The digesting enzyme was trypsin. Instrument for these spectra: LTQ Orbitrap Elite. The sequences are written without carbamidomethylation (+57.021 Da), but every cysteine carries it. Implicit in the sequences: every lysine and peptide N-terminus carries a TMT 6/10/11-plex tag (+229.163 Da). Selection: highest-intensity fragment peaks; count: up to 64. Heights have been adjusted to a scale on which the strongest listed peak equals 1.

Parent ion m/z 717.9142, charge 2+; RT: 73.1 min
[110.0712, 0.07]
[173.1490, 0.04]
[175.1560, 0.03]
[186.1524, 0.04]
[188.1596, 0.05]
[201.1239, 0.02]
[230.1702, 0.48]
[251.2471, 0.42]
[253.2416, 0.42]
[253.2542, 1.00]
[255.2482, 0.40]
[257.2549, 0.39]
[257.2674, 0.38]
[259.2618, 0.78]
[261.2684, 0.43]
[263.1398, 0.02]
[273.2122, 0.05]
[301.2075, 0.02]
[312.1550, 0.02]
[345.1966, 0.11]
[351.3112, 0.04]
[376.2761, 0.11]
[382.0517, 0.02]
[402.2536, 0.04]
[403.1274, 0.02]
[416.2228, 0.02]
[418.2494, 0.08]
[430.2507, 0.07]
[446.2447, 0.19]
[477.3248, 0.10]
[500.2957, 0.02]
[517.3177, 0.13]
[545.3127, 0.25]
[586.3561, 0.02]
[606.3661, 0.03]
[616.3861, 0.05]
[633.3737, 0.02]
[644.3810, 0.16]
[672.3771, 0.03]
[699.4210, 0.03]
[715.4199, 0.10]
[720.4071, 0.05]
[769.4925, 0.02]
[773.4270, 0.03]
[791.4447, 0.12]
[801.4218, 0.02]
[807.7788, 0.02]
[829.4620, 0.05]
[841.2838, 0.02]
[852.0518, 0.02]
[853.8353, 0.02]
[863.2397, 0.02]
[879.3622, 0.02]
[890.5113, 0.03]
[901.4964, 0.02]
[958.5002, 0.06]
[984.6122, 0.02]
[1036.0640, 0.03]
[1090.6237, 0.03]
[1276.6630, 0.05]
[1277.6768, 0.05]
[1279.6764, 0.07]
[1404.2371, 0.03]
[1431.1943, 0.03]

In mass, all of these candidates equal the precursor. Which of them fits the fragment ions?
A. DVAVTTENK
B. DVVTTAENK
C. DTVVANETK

C
A count of matched b and y ions gives 5 for A, 5 for B and 14 for C.

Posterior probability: 99%
Matched peaks: {"230.1702": "tag ion", "545.3127": "b3", "446.2447": "b2", "644.3810": "b4", "517.3177": "a3", "791.4447": "y5", "376.2761": "y1", "345.1966": "b1", "477.3248": "y2", "715.4199": "b5", "418.2494": "a2", "958.5002": "b7", "616.3861": "a4", "720.4071": "y4", "829.4620": "b6", "1090.6237": "y8", "890.5113": "y6", "773.4270": "y5-H2O", "606.3661": "y3"}